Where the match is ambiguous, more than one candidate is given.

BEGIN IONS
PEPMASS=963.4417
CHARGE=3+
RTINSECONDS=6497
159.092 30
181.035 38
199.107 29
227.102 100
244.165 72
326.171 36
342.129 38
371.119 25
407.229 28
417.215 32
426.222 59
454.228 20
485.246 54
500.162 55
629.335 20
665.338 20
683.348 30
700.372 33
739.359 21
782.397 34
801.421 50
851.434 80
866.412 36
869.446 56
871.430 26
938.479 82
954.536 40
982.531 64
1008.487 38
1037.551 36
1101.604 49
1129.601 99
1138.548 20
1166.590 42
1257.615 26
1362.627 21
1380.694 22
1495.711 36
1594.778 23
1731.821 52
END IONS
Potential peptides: {"[Carbamyl]-DDPEVQFSWFVDDVEVHTAQTQPR": "high"}
Modified residues: carbamylation on the N-terminus
Calculated mass: 2887.3049 Da
Measured neutral mass: 2887.303 Da
Order not shown by the fragments: D1-P3, V5-W9, D13-V14, Q20-R24
Labelled peaks:
159.09  immonium W
326.17  int PEV
342.13  int DPE
371.12  b3
454.23  int PEVQ
500.16  b4
629.34  y5
683.35  y6-NH3
700.37  y6
739.36  y13-H2O++
801.42  y7
871.43  y15++
938.48  y8
1037.55  y9
1166.59  y10
1380.69  y12
1495.71  y13
1594.78  y14

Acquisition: Sample species: Rattus norvegicus. Cleaved with trypsin. Mass spectrometer: Q Exactive. Fragmentation method: HCD.